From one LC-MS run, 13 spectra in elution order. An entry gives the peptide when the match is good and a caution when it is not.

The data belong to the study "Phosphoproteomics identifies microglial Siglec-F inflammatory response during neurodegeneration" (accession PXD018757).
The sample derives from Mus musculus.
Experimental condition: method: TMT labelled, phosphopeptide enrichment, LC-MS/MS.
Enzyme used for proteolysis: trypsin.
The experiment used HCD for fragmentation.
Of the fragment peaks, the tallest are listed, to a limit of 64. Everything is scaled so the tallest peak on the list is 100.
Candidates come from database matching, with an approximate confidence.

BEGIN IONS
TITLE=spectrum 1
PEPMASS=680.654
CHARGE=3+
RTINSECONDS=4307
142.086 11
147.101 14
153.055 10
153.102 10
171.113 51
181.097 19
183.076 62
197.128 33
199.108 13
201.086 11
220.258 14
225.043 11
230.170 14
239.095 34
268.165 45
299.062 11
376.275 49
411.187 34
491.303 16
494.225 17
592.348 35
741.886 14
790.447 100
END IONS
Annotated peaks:
376.275,y1 +K[TMT6plex]
491.303,y2 +D
592.348,y3 +T
790.447,y5 +PT
201.086,b2 +[Acetyl]-SA
183.076,b2-H2O
171.113,int. PT-CO
181.097,int. PT-H2O
199.108,int. PT
411.187,int. PPTD
230.170,whole tag
Peptide candidates:
1. [Acetyl]-SALT[Phospho]PPTDM[Oxidation]PTPTTDK[TMT6plex]: 50%
2. [Acetyl]-SALTPPTDM[Oxidation]PT[Phospho]PTTDK[TMT6plex]: 30%
3. [Acetyl]-SALTPPT[Phospho]DM[Oxidation]PTPTTDK[TMT6plex]: 10%
4. anything else: 10%

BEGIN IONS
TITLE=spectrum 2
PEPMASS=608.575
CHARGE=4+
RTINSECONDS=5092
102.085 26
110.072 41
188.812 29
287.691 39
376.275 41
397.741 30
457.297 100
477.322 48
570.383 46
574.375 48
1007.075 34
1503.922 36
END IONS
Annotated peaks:
376.275,y1 +K[TMT6plex]
477.322,y2 +T
574.375,y3 +P
287.691,y3++
457.297,b2 +[TMT6plex]-QV
570.383,b3 +L
110.072,imm H
Peptide candidates:
1. [TMT6plex]-QVLPSGASHFT[Phospho]PPQTPTK[TMT6plex]: 40%
2. [TMT6plex]-QVLPSGASHFTPPQT[Phospho]PTK[TMT6plex]: 20%
3. [TMT6plex]-QVLPSGAS[Phospho]HFTPPQTPTK[TMT6plex]: 15%
4. [TMT6plex]-QVLPS[Phospho]GASHFTPPQTPTK[TMT6plex]: 10%

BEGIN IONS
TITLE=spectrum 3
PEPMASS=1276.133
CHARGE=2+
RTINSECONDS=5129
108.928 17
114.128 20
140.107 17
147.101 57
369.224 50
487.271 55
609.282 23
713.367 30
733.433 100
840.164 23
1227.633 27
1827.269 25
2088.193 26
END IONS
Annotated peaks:
369.224,y3 +PPR
733.433,y7
487.271,b2 +[TMT6plex]-QE
713.367,b4 +PE
Peptide candidates:
1. [TMT6plex]-QEPEPGPNVEPSFT[Phospho]PPAVPPR: 40%
2. [TMT6plex]-QEPEPGPNVEPS[Phospho]FTPPAVPPR: 15%
3. anything else: 45%

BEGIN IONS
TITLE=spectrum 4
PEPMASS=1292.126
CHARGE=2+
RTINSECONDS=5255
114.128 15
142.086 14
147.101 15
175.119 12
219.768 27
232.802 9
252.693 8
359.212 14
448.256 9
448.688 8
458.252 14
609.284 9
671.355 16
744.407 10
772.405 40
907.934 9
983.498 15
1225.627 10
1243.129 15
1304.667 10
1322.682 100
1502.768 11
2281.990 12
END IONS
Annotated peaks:
175.119,y1 +R
458.252,y3 +PW
1225.627,y12
1322.682,y13 +P
359.212,b1 +[TMT6plex]-E
671.355,b5
772.405,b6 +T
983.498,b8 +PN
1304.667,y13-H2O
1502.768,y15-H3PO4
744.407,a6
1243.129,parent-H3PO4++
Peptide candidates:
1. [TMT6plex]-ESPAGTPNPT[Phospho]PPSSPSVGGVPWR: 90%

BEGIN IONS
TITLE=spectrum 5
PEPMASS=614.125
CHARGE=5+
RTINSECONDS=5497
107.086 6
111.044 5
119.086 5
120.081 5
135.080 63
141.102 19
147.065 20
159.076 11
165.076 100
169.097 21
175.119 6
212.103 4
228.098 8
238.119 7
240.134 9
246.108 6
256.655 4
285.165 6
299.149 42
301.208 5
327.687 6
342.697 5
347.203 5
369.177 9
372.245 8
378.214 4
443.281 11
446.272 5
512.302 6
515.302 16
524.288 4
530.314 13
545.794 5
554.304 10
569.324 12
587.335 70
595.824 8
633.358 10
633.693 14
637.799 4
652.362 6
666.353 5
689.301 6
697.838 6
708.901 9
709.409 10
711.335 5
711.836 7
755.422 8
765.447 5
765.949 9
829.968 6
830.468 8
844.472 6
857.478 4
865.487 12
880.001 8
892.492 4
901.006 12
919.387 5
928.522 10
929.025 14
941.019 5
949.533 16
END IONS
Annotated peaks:
175.119,y1 +R
327.687,y5++
554.304,y9++
301.208,b1 +[TMT6plex]-A
372.245,b2 +A
443.281,b3 +A
530.314,b4 +S
587.335,b5 +G
755.422,b7 +PA
545.794,y9-NH3++
595.824,y10-H3PO4++
652.362,y11-H3PO4++
708.901,y12-H3PO4++
765.447,y13-H3PO4++
829.968,y14-H3PO4++
865.487,y15-H3PO4++
901.006,y16-H3PO4++
949.533,y17-H3PO4++
512.302,b4-H2O
569.324,b5-H2O
228.098,int. SAS-H2O
240.134,int. APA
246.108,int. SAS
369.177,int. PAAE
709.409,y12-H3PO4++ isotope
765.949,y13-H3PO4++ isotope
830.468,y14-H3PO4++ isotope
Peptide candidates:
1. [TMT6plex]-AAASGPASASAPAAEILLT[Phospho]PAREERPPR: 99%

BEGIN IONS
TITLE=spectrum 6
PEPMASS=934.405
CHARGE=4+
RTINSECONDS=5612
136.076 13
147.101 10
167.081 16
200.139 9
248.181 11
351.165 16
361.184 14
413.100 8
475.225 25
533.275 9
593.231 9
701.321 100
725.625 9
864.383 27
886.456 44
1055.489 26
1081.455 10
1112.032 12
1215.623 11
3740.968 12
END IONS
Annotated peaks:
361.184,y3 +GER
475.225,y4 +N
701.321,y6 +PE
351.165,y6++
864.383,y7 +Y
886.456,b6
1215.623,b9-H3PO4
136.076,imm Y
Peptide candidates:
1. [TMT6plex]-NLNNSNLFS[Phospho]PVNHDSEDLAS[Phospho]PSEYPENGER: 30%
2. [TMT6plex]-NLNNSNLFS[Phospho]PVNHDSEDLASPS[Phospho]EYPENGER: 10%
3. [TMT6plex]-NLNNSNLFS[Phospho]PVNHDS[Phospho]EDLASPSEYPENGER: 5%
4. [TMT6plex]-NLNNSNLFSPVNHDSEDLAS[Phospho]PS[Phospho]EYPENGER: 5%
5. anything else: 50%

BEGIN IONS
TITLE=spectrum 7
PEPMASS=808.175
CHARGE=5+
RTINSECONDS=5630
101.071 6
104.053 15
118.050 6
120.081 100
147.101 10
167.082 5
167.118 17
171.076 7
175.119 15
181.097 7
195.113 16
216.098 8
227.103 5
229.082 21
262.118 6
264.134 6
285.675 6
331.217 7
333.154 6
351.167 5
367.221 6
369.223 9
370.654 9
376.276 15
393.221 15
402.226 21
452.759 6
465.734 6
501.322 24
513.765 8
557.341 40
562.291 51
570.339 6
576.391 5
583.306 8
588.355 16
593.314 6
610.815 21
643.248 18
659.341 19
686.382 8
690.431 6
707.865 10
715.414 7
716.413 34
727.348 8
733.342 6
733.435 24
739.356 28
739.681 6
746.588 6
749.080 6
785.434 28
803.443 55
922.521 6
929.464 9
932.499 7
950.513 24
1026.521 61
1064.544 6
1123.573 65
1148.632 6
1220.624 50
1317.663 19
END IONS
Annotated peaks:
175.119,y1 +R
557.341,y5
686.382,y6 +E
929.464,y8 +NE
1026.521,y9 +P
513.765,y9++
1123.573,y10 +P
562.291,y10++
1220.624,y11 +P
610.815,y11++
1317.663,y12 +P
659.341,y12++
707.865,y13++ +P
331.217,b1 +[TMT6plex]-T
501.322,b3 +LG
588.355,b4 +S
716.413,b5 +Q
803.443,b6 +S
950.513,b7 +F
1064.544,b8 +N
570.339,b4-H2O
785.434,b6-H2O
932.499,b7-H2O
922.521,a7
167.118,int. PP-CO
195.113,int. PP
216.098,int. SQ
227.103,int. EP
262.118,int. FN
643.248,int. PPSS[Phospho]PP
101.071,imm Q
104.053,imm M
120.081,imm F
Peptide candidates:
1. [TMT6plex]-TLGSQSFNTSDSTMLT[Phospho]PPSS[Phospho]PPPPPPPNEEPATLR: 15%
2. [TMT6plex]-TLGSQSFNTS[Phospho]DSTMLTPPSS[Phospho]PPPPPPPNEEPATLR: 10%
3. [TMT6plex]-TLGSQSFNTSDS[Phospho]TMLTPPSS[Phospho]PPPPPPPNEEPATLR: 10%
4. [TMT6plex]-TLGSQSFNTS[Phospho]DSTMLT[Phospho]PPSSPPPPPPPNEEPATLR: 10%
5. anything else: 55%

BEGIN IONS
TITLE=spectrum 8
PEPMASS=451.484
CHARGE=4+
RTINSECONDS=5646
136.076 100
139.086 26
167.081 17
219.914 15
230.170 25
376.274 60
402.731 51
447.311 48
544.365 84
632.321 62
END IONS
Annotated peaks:
376.274,y1 +K[TMT6plex]
447.311,y2 +A
544.365,y3 +P
632.321,b3 +[TMT6plex]-WTD
136.076,imm Y
230.170,whole tag
Peptide candidates:
1. [TMT6plex]-WTDYSLS[Phospho]PPAK[TMT6plex]: 40%
2. [TMT6plex]-WTDYS[Phospho]LSPPAK[TMT6plex]: 25%
3. [TMT6plex]-WTDY[Phospho]SLSPPAK[TMT6plex]: 20%

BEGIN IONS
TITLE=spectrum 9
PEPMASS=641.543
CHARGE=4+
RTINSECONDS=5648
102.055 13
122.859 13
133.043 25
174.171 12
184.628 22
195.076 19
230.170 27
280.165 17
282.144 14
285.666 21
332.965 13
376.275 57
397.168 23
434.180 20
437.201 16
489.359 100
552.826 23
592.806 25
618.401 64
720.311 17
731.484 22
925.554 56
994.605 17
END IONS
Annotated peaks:
376.275,y1 +K[TMT6plex]
489.359,y2 +L
618.401,y3 +E
731.484,y4 +L
397.168,b1 +[TMT6plex]-S[Phospho]
720.311,b4 +PPE
994.605,y7-H3PO4
102.055,imm E
133.043,imm C(cam)
230.170,whole tag
Peptide candidates:
1. [TMT6plex]-S[Phospho]PPEM[Oxidation]LESDC[Carbamidomethyl]PS[Phospho]PLELK[TMT6plex]: 85%
2. anything else: 15%

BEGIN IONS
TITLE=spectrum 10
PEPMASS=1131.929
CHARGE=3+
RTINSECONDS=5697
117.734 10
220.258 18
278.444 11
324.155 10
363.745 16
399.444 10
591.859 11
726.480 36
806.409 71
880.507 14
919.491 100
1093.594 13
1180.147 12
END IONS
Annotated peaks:
726.480,y4
363.745,y4++
591.859,y8++
806.409,b6
919.491,b7 +L
324.155,int. PPE
Peptide candidates:
1. [TMT6plex]-ASSTTELPPEYLTS[Phospho]PLSQQSQLPPK[TMT6plex]R: 25%
2. [TMT6plex]-ASSTTELPPEYLTSPLS[Phospho]QQSQLPPK[TMT6plex]R: 10%
3. [TMT6plex]-ASSTTELPPEYLTSPLSQQS[Phospho]QLPPK[TMT6plex]R: 10%
4. [TMT6plex]-ASSTTELPPEY[Phospho]LTSPLSQQSQLPPK[TMT6plex]R: 5%
5. anything else: 50%

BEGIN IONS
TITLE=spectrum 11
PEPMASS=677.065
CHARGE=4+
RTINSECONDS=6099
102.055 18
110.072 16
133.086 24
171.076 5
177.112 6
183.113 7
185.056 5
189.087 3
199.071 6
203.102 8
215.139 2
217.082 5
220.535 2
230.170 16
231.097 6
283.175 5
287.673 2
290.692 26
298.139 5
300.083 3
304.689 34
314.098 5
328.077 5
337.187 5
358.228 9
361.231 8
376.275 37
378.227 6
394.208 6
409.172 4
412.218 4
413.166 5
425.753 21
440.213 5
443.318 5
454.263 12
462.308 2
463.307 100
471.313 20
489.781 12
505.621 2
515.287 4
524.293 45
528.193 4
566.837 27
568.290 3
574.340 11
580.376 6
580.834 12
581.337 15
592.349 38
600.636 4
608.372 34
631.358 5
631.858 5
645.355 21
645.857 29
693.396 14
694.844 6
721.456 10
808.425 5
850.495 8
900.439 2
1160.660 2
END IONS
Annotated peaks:
376.275,y1 +K[TMT6plex]
463.307,y2 +S
592.349,y3 +E
693.396,y4 +T
808.425,y5 +D
358.228,b1 +[TMT6plex]-Q
471.313,b2 +L
608.372,b3 +H
304.689,b3++
721.456,b4 +I
361.231,b4++
850.495,b5 +E
425.753,b5++
454.263,b6++ +G
489.781,b7++ +A
574.340,y3-H2O
287.673,y3-H2O++
524.293,b8-H3PO4++
1160.660,b9-H3PO4
580.834,b9-H3PO4++
645.355,b10-H3PO4++
443.318,a2
580.376,a3
189.087,int. DT-CO
199.071,int. DT-H2O
203.102,int. TE-CO
217.082,int. DT
231.097,int. TE
102.055,imm E
110.072,imm H
230.170,whole tag
581.337,b9-H3PO4++ isotope
645.857,b10-H3PO4++ isotope
Peptide candidates:
1. [TMT6plex]-QLHIEGAS[Phospho]LELS[Phospho]DDDTESK[TMT6plex]: 99%

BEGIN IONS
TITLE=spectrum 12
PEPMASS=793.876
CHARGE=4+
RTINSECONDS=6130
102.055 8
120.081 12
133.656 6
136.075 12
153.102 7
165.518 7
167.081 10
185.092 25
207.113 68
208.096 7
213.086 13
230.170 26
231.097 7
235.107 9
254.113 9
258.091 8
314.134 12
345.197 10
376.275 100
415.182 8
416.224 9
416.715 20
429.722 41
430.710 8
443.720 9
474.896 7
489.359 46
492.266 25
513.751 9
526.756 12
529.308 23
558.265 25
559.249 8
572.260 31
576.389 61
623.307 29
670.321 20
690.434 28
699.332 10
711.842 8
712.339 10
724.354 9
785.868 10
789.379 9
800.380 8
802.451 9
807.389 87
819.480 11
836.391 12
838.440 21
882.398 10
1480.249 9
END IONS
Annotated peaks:
376.275,y1 +K[TMT6plex]
489.359,y2 +L
576.389,y3 +S
690.434,y4 +N
819.480,y5 +E
345.197,b1 +[TMT6plex]-D
492.266,b2 +F
623.307,b3 +M
724.354,b4 +T
802.451,y5-NH3
807.389,b5-H3PO4
789.379,parent-H2O++++
213.086,int. TE-H2O
231.097,int. TE
258.091,int. PC[Carbamidomethyl]
670.321,int. PPC[Carbamidomethyl]ITT
102.055,imm E
120.081,imm F
230.170,whole tag
Peptide candidates:
1. [TMT6plex]-DFMTT[Phospho]PPC[Carbamidomethyl]ITTETISTTM[Oxidation]ENSLK[TMT6plex]: 80%
2. anything else: 20%

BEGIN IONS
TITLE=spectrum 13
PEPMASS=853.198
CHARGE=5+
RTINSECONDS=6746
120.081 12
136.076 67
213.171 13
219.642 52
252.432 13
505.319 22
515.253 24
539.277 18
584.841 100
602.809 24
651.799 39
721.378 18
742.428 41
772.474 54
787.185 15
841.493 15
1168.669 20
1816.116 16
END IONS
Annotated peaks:
505.319,y2 +EK[TMT6plex]
772.474,y5 +PAV
1168.669,y9
584.841,y9++
539.277,b3 +[TMT6plex]-GHD
515.253,b7++
651.799,b10++ +ASD
721.378,b5-H3PO4
602.809,b10-H3PO4++
136.076,imm Y
Peptide candidates:
1. [TMT6plex]-GHDLS[Phospho]PLASDILTNTSGS[Phospho]MDEGDDYLPPTTPAVEK[TMT6plex]: 15%
2. [TMT6plex]-GHDLS[Phospho]PLASDILTNTS[Phospho]GSMDEGDDYLPPTTPAVEK[TMT6plex]: 15%
3. [TMT6plex]-GHDLS[Phospho]PLASDILTNTSGSMDEGDDY[Phospho]LPPTTPAVEK[TMT6plex]: 10%
4. [TMT6plex]-GHDLS[Phospho]PLASDILTNT[Phospho]SGSMDEGDDYLPPTTPAVEK[TMT6plex]: 10%
5. anything else: 50%